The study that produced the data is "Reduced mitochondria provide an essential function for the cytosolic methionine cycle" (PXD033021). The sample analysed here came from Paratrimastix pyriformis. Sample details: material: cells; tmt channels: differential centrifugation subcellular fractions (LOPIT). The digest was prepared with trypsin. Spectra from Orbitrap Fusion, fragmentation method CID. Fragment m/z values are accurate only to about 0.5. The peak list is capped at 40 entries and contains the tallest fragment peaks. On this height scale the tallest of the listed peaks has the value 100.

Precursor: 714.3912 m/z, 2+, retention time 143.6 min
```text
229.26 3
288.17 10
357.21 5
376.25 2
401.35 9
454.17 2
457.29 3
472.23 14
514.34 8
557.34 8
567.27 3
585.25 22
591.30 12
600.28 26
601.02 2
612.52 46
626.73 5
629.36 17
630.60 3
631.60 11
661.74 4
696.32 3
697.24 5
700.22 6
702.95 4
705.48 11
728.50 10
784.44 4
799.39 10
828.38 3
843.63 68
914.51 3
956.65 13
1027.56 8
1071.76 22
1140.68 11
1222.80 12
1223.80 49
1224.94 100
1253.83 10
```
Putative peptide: DLQDIDVDLLIR (secure, 99%)
Modifications: none
Molecular formula: C62H106N16O22
Calculated monoisotopic mass: 1426.7668 Da
Backbone bonds with an ion: 10 of 11
From protein: Ribosome production factor 1 (PAPYR_6219, A0ABQ8UI52)
Position in protein: 926-937
Measured neutral mass: 1426.768 Da
Stretches of unproven order: D1-L2
Assigned peaks: b2 229.26; y2 288.17; b3 357.21; y3 401.35; b4-H2O 454.17; b4 472.23; y4 514.34; a5 557.34; b5-H2O 567.27; b5 585.25; y10++ 600.28; y5-NH3 612.52; y5 629.36; b6 700.22; p-H2O++ 705.48; y6 728.50; b7 799.39; y7 843.63; b8 914.51; y8 956.65; b9 1027.56; y9 1071.76; b10 1140.68; b11 1253.83